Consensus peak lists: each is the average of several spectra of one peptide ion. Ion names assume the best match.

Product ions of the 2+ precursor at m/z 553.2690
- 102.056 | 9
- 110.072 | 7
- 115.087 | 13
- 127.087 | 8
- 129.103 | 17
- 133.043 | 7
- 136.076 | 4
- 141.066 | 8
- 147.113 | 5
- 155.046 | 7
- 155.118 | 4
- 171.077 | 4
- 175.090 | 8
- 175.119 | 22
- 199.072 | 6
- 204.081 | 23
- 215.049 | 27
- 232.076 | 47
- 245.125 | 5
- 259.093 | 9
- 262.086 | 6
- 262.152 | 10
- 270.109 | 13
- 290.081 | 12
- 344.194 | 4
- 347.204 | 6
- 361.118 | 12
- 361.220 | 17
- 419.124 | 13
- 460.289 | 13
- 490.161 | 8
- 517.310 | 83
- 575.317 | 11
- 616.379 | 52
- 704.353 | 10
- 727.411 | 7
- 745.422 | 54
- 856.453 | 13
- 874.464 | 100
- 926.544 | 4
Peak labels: 175.119 = y1, 262.152 = y2, 361.220 = y3, 460.289 = y4, 517.310 = y5, 616.379 = y6, 745.422 = y7, 874.464 = y8, 232.076 = b2, 361.118 = b3, 490.161 = b4, 245.125 = y2-NH3, 344.194 = y3-NH3, 727.411 = y7-H2O, 856.453 = y8-H2O, 204.081 = a2, 259.093 = internal EE, 262.086 = internal C[Carbamidomethyl]E-CO, 290.081 = internal C[Carbamidomethyl]E, 419.124 = internal C[Carbamidomethyl]EE, 102.056 = E immonium, 133.043 = C(cam) immonium
Likeliest peptide: AC[Carbamidomethyl]EEVGVVSR 99%
Calculated monoisotopic mass: 1104.5234 Da
Bonds covered: 8 of 9
Residues the ladder does not order: A1-C2

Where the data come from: The sample originates from Escherichia coli. Method used for fragmentation: HCD.